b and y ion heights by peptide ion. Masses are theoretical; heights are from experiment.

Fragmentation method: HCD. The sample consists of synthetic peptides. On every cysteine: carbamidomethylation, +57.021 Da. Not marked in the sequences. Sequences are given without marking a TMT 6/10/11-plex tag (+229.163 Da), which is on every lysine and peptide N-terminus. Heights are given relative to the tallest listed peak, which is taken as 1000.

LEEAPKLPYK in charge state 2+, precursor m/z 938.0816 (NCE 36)
343.2543 (240) "b1"
376.2757 (340) "y1"
472.2969 (270) "b2"
539.3391 (50) "y2"
563.8472 (110) "b6++"
601.3395 (610) "b3"
602.3969 (370) "y6++"
620.3893 (150) "b7++"
636.3918 (1000) "y3"
637.9155 (300) "y7++"
672.3766 (500) "b4"
702.4368 (100) "y8++"
749.4759 (220) "y4"
750.4473 (120) "b9++"
766.9581 (80) "y9++"
1106.7338 (50) "y5"
1126.6873 (360) "b6"
1203.7865 (630) "y6"
1239.7712 (440) "b7"
1274.8236 (230) "y7"
1403.8662 (110) "y8"
1499.8873 (50) "b9"
1532.9088 (90) "y9"

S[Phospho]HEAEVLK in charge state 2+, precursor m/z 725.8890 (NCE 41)
376.2757 (1000) "y1"
397.1686 (150) "b1"
489.3598 (700) "y2"
588.4282 (420) "y3"
663.2701 (30) "b3"
717.4708 (280) "y4"
788.5079 (480) "y5"
917.5505 (280) "y6"
1054.6094 (110) "y7"

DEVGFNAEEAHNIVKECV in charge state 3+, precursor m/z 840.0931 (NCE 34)
278.1169 (67) "y2"
345.1971 (373) "b1"
474.2397 (520) "b2"
573.3082 (600) "b3"
614.3395 (440) "y8++"
630.3297 (773) "b4"
649.8580 (120) "y9++"
714.3793 (53) "y10++"
714.8333 (467) "b11++"
764.4174 (880) "y4"
771.8547 (960) "b12++"
777.3980 (613) "b5"
778.9006 (13) "y11++"
828.3968 (267) "b13++"
863.4858 (1000) "y5"
871.4407 (13) "y13++"
877.9310 (93) "b14++"
891.4410 (586) "b6"
962.4781 (387) "b7"
976.5699 (507) "y6"
1023.0198 (13) "y16++"
1056.5599 (40) "b15++"
1090.6128 (733) "y7"
1220.5632 (547) "b9"
1227.6718 (187) "y8"
1291.6003 (613) "b10"
1298.7089 (80) "y9"
1427.7515 (40) "y10"